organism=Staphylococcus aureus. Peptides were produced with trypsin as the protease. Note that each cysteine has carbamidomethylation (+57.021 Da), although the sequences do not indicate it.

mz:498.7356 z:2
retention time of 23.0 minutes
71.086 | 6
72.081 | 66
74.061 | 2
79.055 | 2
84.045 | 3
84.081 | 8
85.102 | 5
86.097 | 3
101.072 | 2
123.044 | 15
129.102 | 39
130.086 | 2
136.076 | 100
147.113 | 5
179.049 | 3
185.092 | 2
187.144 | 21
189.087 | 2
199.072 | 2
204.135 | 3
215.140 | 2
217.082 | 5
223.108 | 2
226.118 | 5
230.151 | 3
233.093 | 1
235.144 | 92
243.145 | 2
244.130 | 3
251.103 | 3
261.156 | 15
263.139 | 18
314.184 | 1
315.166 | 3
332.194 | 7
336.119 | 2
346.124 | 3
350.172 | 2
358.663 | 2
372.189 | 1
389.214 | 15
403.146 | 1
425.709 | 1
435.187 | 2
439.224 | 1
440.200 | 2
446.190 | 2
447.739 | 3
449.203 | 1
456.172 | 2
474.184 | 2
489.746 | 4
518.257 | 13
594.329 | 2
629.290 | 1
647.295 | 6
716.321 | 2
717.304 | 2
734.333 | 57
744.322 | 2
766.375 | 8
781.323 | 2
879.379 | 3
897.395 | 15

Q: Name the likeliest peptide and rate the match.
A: VYSEEGANK (99%)

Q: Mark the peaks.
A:
Imm-Y 136.076
a2 235.144
Imm-V 72.081
y7 734.333
y1-H2O 129.102
b2 263.139
y4 389.214
y2 261.156
y8 897.395
y5 518.257
Imm-K-NH3 84.081
y3 332.194
y6 647.295
y1 147.113
internal SE 217.082
internal YS 251.103
y2-NH3 244.130
y8-H2O 879.379
y3-NH3 315.166
Imm-E-H2O 84.045
internal SEE 346.124
y1-NH3 130.086
y8-H2O 2+ 440.200
y2-H2O 243.145
b3 350.172
y7-H2O 716.321
y7-H2O 2+ 358.663
internal YS-CO 223.108
internal SE-H2O 199.072
y7-NH3 717.304
internal SE-CO 189.087
internal SEEG 403.146
y3-H2O 314.184
y8 2+ 449.203
y4-NH3 372.189
y6-H2O 629.290
internal YS-H2O 233.093

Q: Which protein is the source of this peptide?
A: Alpha-hemolysin (hly, P09616), residues 93 to 101 (other genes whose proteins hold it: 8).

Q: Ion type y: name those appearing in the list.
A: y1, y2, y3, y4, y5, y6, y7 and y8.